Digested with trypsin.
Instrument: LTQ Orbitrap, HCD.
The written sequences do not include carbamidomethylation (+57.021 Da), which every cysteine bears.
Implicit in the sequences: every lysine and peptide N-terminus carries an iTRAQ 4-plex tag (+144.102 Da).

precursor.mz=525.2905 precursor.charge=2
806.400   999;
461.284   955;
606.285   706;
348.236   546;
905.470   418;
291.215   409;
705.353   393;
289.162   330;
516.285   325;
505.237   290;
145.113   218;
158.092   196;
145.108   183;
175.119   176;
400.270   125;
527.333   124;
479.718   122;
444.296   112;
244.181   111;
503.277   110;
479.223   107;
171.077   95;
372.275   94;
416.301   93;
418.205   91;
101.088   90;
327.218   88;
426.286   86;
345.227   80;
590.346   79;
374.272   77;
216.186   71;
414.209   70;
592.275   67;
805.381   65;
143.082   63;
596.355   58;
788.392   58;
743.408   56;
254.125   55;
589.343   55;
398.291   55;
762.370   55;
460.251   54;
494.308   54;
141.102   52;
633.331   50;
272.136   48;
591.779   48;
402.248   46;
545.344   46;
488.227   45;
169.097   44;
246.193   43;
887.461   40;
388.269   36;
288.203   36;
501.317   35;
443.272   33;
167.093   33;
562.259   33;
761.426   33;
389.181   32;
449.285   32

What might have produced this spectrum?
VTVTSEGGR (99%)

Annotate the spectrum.
145.108 whole tag; 158.092 y1-NH3; 175.119 y1; 216.186 a1; 244.181 b1; 272.136 y3-NH3; 289.162 y3; 327.218 b2-H2O; 345.227 b2; 416.301 a3; 418.205 y4; 426.286 b3-H2O; 444.296 b3; 505.237 y5; 516.285 precursor-H2O^2; 527.333 b4-H2O; 545.344 b4; 606.285 y6; 705.353 y7; 743.408 b6-H2O; 788.392 y8-H2O; 806.400 y8

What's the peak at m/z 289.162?
The peak at m/z 289.162 is y3: the last 3 residues (GGR), charge 1+.

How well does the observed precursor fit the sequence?
The error is +2.8 ppm, given a calculated m/z of 525.2890.